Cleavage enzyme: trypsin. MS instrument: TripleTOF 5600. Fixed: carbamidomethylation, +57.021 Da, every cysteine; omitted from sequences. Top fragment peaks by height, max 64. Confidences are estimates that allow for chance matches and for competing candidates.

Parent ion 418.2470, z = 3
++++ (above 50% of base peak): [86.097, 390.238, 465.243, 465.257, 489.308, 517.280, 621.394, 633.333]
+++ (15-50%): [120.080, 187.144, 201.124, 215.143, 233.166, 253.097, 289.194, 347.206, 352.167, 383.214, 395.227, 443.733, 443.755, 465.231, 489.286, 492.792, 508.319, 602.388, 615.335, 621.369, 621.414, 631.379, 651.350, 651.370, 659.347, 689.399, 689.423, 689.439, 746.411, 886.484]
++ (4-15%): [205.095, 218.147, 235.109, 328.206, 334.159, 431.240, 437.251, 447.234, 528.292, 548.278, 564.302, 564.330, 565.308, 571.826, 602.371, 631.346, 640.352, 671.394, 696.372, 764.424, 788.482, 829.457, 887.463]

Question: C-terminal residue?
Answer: K (lysine).

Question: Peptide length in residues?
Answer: The peptide has 12 residues.

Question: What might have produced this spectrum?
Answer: HDVIVSIVTAAK
Probability correct: 99%

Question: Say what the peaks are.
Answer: 218.147 is y(2), 289.194 is y(3), 390.238 is y(4), 489.308 is y(5), 602.388 is y(6), 689.423 is y(7), 788.482 is y(8), 253.097 is b(2), 352.167 is b(3), 465.243 is b(4), 651.350 is b(6), 764.424 is b(7), 201.124 is y(2)-NH3, 334.159 is b(3)-H2O, 447.234 is b(4)-H2O, 633.333 is b(6)-H2O, 746.411 is b(7)-H2O, 437.251 is a(4), 86.097 is L/I immonium

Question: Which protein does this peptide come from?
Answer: Sister chromatid cohesion protein PDS5 homolog B (PDS5B, Q9NTI5), residues 368 to 379.

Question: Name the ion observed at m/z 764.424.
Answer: The peak at m/z 764.424 is the ion b(7), which here means the first 7 residues (HDVIVSI), charge 1+.

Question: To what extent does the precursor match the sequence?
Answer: We calculate m/z 418.2468, so the error is +0.4 ppm.